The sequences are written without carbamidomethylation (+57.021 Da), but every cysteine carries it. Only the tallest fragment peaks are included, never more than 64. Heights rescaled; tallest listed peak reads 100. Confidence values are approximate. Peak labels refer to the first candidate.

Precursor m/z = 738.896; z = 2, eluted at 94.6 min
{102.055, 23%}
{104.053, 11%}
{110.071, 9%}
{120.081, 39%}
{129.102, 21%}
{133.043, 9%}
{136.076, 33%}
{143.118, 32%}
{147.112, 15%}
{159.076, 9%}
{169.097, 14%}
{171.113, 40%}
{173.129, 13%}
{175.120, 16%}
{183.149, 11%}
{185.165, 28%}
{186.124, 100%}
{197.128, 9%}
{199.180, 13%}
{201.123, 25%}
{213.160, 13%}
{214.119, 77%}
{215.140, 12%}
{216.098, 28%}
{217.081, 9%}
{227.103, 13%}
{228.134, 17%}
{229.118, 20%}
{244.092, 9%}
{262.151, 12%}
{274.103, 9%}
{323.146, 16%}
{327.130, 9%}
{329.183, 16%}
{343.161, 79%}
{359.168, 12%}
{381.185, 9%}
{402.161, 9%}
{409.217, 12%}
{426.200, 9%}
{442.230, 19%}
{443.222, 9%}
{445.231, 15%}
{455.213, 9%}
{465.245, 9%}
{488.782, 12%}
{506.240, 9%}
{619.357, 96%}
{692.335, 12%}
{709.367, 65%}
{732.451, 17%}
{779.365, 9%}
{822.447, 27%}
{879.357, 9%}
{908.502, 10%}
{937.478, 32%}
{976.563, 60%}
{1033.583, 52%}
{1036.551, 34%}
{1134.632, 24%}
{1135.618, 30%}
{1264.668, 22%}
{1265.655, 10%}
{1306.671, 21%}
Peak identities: y1 at 175.120 | y2 at 262.151 | y3 at 409.217 | y5 at 619.357 | y8 at 976.563 | y8++ at 488.782 | y9 at 1033.583 | y10 at 1134.632 | y12 at 1306.671 | b2 at 171.113 | b3 at 228.134 | b4 at 343.161 | b5-H2O at 426.200 | b10-H2O at 937.478 | a2 at 143.118 | internal AGD at 244.092 | internal GDT at 274.103 | Imm-F at 120.081
Peptide call: VAGDTGPFLPLFSR
Confidence: 99%
Lower-ranked matches: nothing close
Bonds covered: 9 of 13; Protein match: GYF domain-containing protein (GL50803_0024485, A8BHE5); Species: Giardia intestinalis

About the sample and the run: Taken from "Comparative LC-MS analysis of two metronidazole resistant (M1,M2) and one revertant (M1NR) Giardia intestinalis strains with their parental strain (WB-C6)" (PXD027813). Sampled organism(s): Giardia lamblia ATCC 50803. Trophozoites grown to 80% confluence in TYI-S-33, PBS-washed pellets lysed in octyl glucopyranoside/6 M urea, reduced, alkylated, on-filter trypsin digest; label-free 150 min C18 reversed-phase gradient on Q Exactive Plus Orbitrap. Experimental condition: material: trophozoite cells; medium: TYI-S-33; strain: WB-C6; genotype: parental, metronidazole sensitive. Protein cleavage by trypsin. Fragment spectra were generated by HCD and measured on Q Exactive Plus.